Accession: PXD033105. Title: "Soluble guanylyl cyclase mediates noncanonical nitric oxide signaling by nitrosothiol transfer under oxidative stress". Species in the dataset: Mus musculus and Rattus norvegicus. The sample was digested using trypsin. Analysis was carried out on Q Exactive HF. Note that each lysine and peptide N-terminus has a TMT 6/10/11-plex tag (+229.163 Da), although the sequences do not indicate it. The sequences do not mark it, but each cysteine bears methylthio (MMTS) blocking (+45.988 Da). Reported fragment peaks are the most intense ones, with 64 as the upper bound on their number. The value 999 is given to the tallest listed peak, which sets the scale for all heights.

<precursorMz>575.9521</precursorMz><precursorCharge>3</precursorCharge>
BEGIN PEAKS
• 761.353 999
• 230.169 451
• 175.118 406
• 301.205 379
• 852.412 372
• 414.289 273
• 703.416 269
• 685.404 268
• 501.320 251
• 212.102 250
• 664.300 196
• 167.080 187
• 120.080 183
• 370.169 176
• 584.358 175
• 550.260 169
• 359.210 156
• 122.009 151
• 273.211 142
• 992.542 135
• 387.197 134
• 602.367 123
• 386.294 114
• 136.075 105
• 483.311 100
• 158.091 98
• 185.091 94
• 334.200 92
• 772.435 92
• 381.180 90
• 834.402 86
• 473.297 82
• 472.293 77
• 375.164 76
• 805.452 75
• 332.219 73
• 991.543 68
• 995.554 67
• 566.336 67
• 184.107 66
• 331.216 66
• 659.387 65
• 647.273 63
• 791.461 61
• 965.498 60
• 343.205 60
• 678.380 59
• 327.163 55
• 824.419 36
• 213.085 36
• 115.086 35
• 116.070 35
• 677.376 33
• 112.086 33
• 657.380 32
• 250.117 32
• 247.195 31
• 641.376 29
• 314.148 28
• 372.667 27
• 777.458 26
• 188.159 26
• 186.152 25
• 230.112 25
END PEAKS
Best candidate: AISTTCIPNYPDR
P(correct): 0.99
Modifications: only the fixed ones; Molecular formula: C71[13C]4H121N18[15N]O23S2; Precursor error: -4.9 ppm
Fragment assignments: 761.35 (y6); 230.17 (cleaved tag); 175.12 (y1); 301.21 (b1); 852.41 (b6); 414.29 (b2); 703.42 (b5); 685.40 (b5-H2O); 501.32 (b3); 212.10 (internal PN); 664.30 (y5); 370.17 (y3-NH3); 584.36 (b4-H2O); 550.26 (y4); 273.21 (a1); 387.20 (y3); 602.37 (b4); 386.29 (a2); 136.08 (immonium Y); 483.31 (b3-H2O); 158.09 (y1-NH3); 185.09 (internal PD-CO); 381.18 (y6^2); 834.40 (b6-H2O); 375.16 (internal PNY); 184.11 (internal PN-CO); 647.27 (y5-NH3); 965.50 (b7); 824.42 (a6); 213.09 (internal PD); 112.09 (immonium R-NH3); 372.67 (y6-NH3^2)